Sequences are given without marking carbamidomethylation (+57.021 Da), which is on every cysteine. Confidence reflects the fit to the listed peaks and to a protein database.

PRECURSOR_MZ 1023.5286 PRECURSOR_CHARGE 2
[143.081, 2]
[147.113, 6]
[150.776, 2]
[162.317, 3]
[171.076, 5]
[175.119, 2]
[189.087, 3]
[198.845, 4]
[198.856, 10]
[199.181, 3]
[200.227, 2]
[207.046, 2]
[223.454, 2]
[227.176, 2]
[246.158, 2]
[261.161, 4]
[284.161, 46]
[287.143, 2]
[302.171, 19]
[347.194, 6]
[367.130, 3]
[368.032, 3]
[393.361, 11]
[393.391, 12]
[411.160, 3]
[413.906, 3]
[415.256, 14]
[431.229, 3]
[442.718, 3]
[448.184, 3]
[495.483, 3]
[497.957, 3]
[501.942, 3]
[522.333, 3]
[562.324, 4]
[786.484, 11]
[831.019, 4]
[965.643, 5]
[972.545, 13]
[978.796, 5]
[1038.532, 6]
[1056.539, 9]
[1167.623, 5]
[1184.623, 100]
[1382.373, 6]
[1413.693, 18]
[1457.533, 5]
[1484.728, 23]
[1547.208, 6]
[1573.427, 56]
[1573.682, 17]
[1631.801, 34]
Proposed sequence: STIIFANDPDADRLAVAEK
Assignment confidence: near certain, 99%
Mods: none; Monoisotopic mass: 2045.0429 Da; Bond coverage: 10 of 18; Protein's organism: Schistosoma mansoni; Neutral mass: 2045.043 Da; Order taken from the database: S1-T2, N7-D8, P9-D10, A11-D12, R13-V16, A17-E18
Marked peaks:
1184.623,y11
284.161,b3-H2O
1631.801,y15
1484.728,y14
302.171,b3
1413.693,y13
415.256,b4
972.545,y9
786.484,y7
347.194,y3
147.113,y1
171.076,b2-H2O
261.161,int(IF)
562.324,b5
448.184,int(FAND)
199.181,int(II-CO)
189.087,b2
227.176,int(II)

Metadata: Sample from Schistosoma mansoni. Sample details: material: esophageal fragment; time: adult, 45 days after mouse infection. The protein sample was treated with trypsin for digestion.